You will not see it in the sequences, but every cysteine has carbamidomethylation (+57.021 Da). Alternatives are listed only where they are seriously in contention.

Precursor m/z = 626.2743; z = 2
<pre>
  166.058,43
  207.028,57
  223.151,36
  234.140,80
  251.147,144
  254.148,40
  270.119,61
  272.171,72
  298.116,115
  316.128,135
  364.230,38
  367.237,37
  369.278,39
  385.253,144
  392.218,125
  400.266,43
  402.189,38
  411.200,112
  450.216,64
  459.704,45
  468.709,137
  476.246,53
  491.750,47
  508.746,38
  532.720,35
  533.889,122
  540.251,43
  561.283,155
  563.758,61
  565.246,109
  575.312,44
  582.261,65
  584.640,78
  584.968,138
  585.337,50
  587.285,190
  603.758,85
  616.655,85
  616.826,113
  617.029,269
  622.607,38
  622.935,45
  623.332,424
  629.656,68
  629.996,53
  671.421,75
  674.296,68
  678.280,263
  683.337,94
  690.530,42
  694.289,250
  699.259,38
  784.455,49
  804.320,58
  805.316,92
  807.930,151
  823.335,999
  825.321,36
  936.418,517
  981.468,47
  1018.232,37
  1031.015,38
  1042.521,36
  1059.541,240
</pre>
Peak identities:
  234.140 y2 +SK
  450.216 y4 +SE
  565.246 y5 +D
  694.289 y6 +E
  823.335 y7 +E
  936.418 y8 +I
  468.709 y8^2
  316.128 b2 +EW
  805.316 y7-H2O
  459.704 y8-H2O^2
  298.116 b2-H2O
  411.200 b3-H2O
  540.251 b4-H2O
Sequence: EWIEEDSESK [99%]
Molecular formula: C53H78N12O23
Theoretical neutral mass: 1250.5303 Da
Mass error: +3.0 ppm
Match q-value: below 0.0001
Measured neutral mass: 1250.534 Da

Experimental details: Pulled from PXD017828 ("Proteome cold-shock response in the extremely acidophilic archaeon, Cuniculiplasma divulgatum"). Organism(s): Cuniculiplasma divulgatum. Sample details: strain: S5 (JCM 30642T); material: cells; medium: modified DSMZ medium 88. Peptides were generated by digestion with trypsin.